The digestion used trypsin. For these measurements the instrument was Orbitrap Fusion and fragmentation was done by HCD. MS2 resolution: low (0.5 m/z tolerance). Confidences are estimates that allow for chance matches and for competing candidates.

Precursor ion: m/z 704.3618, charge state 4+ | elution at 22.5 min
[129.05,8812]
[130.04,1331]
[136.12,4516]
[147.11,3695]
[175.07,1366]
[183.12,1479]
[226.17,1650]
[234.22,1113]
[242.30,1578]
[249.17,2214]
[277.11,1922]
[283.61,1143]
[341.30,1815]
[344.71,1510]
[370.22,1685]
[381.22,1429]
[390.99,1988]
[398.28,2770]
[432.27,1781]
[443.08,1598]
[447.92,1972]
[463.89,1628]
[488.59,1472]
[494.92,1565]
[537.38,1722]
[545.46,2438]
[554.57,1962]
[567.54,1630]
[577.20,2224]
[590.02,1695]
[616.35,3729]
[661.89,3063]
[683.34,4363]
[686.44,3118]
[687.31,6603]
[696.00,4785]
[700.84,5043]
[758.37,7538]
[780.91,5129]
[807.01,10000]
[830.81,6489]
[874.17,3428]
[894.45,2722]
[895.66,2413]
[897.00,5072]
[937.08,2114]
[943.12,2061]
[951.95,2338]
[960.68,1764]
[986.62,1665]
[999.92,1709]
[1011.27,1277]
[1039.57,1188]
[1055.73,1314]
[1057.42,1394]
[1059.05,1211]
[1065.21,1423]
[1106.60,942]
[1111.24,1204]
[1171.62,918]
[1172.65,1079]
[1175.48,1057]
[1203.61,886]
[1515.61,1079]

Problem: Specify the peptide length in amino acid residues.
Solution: Number of residues: 25.

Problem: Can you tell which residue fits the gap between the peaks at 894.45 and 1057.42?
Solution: With a residue mass of 163.06, tyrosine (Y) matches the gap of 162.97.

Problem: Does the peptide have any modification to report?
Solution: No, nothing to report.

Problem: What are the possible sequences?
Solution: KGVLPDQGVYNKPTDEEQEAALKER (prob. 99%)

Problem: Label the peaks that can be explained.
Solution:
m/z 136.12: immonium Y
m/z 175.07: y1
m/z 381.22: b4-17
m/z 398.28: b4
m/z 432.27: y3
m/z 447.92: b9^2+
m/z 537.38: y9^2+
m/z 545.46: y4
m/z 616.35: y5
m/z 687.31: y6
m/z 758.37: y13^2+
m/z 807.01: b15^2+
m/z 894.45: b9
m/z 951.95: y16-18^2+
m/z 999.92: b18^2+
m/z 1057.42: b10
m/z 1171.62: b11
m/z 1515.61: y13

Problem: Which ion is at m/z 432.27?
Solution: Ion y3 is the peak at m/z 432.27: the last 3 residues (KER), charge 1+.